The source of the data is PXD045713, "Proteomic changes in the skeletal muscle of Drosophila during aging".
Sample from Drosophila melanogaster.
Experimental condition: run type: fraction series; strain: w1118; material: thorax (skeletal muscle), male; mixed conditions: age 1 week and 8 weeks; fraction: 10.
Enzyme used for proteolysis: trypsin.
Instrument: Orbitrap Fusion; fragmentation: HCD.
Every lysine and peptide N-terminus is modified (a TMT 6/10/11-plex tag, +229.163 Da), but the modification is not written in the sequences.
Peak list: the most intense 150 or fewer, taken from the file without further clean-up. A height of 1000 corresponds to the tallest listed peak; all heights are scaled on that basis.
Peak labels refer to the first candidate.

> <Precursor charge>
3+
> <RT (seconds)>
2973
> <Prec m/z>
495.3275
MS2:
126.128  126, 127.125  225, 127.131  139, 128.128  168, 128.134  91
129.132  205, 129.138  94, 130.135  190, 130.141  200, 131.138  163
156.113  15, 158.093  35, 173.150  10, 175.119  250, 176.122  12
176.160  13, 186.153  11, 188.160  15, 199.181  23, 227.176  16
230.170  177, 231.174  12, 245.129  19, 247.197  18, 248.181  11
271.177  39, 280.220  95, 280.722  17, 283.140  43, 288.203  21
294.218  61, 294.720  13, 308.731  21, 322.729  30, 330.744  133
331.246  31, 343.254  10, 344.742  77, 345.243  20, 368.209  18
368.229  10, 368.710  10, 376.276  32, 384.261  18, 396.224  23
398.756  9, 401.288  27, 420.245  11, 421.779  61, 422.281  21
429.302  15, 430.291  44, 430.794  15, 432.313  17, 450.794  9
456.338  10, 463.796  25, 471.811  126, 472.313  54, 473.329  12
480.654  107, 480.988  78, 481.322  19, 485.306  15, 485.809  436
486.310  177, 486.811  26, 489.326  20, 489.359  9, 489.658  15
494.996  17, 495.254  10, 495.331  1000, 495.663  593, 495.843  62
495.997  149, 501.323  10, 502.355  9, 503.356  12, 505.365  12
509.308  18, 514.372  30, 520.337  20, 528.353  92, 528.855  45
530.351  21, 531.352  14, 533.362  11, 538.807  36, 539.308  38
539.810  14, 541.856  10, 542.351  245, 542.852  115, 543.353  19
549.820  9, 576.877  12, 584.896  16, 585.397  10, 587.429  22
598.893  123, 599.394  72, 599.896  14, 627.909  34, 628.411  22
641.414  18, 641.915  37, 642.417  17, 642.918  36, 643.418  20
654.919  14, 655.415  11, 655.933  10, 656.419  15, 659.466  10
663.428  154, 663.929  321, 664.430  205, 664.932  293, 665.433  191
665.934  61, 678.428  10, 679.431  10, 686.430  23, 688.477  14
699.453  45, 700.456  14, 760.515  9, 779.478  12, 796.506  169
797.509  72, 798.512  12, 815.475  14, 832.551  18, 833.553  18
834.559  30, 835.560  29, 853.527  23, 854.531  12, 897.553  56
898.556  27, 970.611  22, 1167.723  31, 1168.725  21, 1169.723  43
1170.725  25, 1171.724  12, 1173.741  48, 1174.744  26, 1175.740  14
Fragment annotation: y1 +R 175.119, y2 +I 288.203, y3 +L 401.288, y4 +I 514.372, y6 +GQ 699.453, y7 +P 796.506, y7^2 398.756, y8 +T 897.553, b1 +K 587.429, b1^2 294.218, b2 +T 688.477, b2^2 344.742, b4^2 +PG 421.779, b5 +Q 970.611, b5^2 485.809, b6^2 +I 542.351, b7^2 +L 598.893, y1-17 158.093, y2-17 271.177, y3-17 384.261, y7-17 779.478, precursor-18^3 489.326, precursor^3 495.331, internal IL-28 199.181, internal IL 227.176, internal PGQ 283.140, internal PGQI 396.224, internal PGQIL 509.308, intact tag 230.170, tag reporter 126.128, tag reporter 127.125, tag reporter 127.131, tag reporter 128.128, tag reporter 128.134, tag reporter 129.132, tag reporter 129.138, tag reporter 130.135, tag reporter 130.141, tag reporter 131.138, y1 iso1 176.122, intact tag iso1 231.174, b1^2 iso1 294.720, b2^2 iso1 345.243, b4^2 iso1 422.281, b5^2 iso1 486.310, b5^2 iso2 486.811, precursor-18^3 iso1 489.658, precursor^3 iso1 495.663, precursor^3 iso2 495.997, b6^2 iso1 542.852, b6^2 iso2 543.353, b7^2 iso1 599.394, b7^2 iso2 599.896, y6 iso1 700.456, y7 iso1 797.509, y7 iso2 798.512, y8 iso1 898.556
Rank 1: KTPGQILIR (high, 99%)
Mods: only the fixed ones; Mass error: -3.0 ppm; Explained intensity: 64%; Bond coverage: 8 of 8; Neutral mass: 1482.961 Da; Residues whose order the peaks leave open: none